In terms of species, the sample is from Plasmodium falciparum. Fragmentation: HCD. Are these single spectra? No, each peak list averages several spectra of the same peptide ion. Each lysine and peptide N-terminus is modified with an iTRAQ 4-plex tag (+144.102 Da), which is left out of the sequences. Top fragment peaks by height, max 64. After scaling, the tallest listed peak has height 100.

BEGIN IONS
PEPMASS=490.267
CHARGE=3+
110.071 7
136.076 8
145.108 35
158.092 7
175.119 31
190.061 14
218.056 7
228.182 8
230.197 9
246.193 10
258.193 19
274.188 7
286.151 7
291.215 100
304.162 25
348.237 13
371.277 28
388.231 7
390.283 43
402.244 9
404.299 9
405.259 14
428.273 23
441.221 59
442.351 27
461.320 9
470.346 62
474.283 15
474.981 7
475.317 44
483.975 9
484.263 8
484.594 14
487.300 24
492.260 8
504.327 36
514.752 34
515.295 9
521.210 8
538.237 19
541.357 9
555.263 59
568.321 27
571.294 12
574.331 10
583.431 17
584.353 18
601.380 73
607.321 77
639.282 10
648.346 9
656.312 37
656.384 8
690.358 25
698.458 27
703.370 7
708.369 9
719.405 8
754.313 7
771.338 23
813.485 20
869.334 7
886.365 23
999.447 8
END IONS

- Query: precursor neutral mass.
  The m/z less the proton mass (1.00728), all multiplied by 3, is 1467.779 Da.

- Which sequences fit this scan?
  ILVLDDTNHER (almost certain, 99%)

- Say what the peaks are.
  imm(H) (110.071), intact tag (145.108), y(1)-17 (158.092), y(1) (175.119), a(1) (230.197), b(1) (258.193), y(2)-18 (286.151), y(2) (304.162), b(2) (371.277), y(3) (441.221), a(3) (442.351), b(3) (470.346), precursor-18^3 (484.263), precursor-17^3 (484.594), y(4)-17 (538.237), y(4) (555.263), b(4) (583.431), y(5)-17 (639.282), y(5) (656.312), b(5) (698.458), y(6)-17 (754.313), y(6) (771.338), b(6) (813.485), y(7)-17 (869.334), y(7) (886.365), y(8) (999.447)

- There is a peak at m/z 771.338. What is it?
  Assignment for m/z 771.338: y(6), i.e. the last 6 residues (DTNHER), charge 1+.

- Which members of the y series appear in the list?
  y1, y2, y3, y4, y5, y6, y7 and y8.

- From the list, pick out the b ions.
  b1, b2, b3, b4, b5 and b6.